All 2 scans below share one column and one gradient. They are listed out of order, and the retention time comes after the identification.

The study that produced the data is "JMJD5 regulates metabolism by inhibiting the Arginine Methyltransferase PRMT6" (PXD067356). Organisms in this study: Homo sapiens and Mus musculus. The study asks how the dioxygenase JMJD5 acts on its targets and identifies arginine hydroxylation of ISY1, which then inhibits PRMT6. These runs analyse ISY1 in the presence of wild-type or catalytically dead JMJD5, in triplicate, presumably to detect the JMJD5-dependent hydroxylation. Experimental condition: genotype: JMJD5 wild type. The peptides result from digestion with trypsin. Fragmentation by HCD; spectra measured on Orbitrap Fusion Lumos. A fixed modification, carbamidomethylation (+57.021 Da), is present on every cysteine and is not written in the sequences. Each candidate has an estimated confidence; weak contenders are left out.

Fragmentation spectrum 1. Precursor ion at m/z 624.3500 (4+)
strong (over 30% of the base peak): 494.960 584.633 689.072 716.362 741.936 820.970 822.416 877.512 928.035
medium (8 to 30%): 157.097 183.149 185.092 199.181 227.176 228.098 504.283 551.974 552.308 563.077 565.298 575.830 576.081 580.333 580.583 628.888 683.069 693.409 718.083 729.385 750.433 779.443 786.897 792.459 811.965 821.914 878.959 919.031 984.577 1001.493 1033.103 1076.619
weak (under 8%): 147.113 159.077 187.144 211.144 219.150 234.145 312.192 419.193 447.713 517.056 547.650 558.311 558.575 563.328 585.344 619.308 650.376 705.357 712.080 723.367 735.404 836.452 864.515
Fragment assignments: y1 147.113 | y2 234.145 | y11++ 628.888 | y12++ 693.409 | y13++ 741.936 | y13+++ 494.960 | y14++ 792.459 | y15++ 820.970 | y15+++ 547.650 | y16++ 877.512 | y16+++ 585.344 | y17++ 928.035 | y18++ 984.577 | y19++ 1033.103 | y19+++ 689.072 | y20++ 1076.619 | y20+++ 718.083 | y21+++ 750.433 | y21++++ 563.077 | y22+++ 779.443 | b2 159.077 | y15-H2O++ 811.965 | y17-H2O++ 919.031 | b3-H2O 228.098 | b8-H2O 723.367 | b9-H2O 836.452 | internal SP-CO 157.097 | internal PL-CO 183.149 | internal SP 185.092 | internal II-CO 199.181 | internal PL 211.144 | internal II 227.176 | internal PLT 312.192 | y21++++ isotope 563.328
Proposed sequence: ASSPSPLTIGTPESQRKPSIILSK - 99%
RT (min): 35.5

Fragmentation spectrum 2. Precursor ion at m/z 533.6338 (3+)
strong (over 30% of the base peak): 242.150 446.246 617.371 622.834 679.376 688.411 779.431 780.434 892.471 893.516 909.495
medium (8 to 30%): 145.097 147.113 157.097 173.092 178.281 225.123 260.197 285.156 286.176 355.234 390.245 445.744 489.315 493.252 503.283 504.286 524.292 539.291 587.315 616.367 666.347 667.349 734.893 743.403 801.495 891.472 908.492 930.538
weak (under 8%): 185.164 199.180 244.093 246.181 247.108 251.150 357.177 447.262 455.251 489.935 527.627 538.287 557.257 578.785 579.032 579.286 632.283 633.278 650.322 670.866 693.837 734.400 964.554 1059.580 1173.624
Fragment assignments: y1 147.113 | y3 390.245 | y4 489.315 | y5 617.371 | y6 688.411 | y7 801.495 | y8 930.538 | y9 1059.580 | y10 1173.624 | y10++ 587.315 | y11++ 622.834 | y12++ 679.376 | y13++ 743.403 | b2 242.150 | b3 355.234 | y12-NH3++ 670.866 | y13-H2O++ 734.400 | y13-NH3++ 734.893 | b2-NH3 225.123 | p-H2O+++ 527.627
Proposed sequence: LQLANEEIAQVRSK - 99%
Apparently also in the isolation window: GVQYLNEIK [z=2] - b2 157.097 | y2 260.197 | b3 285.156 | y4 503.283 | y5 616.367 | y6 779.431
RT (min): 31.3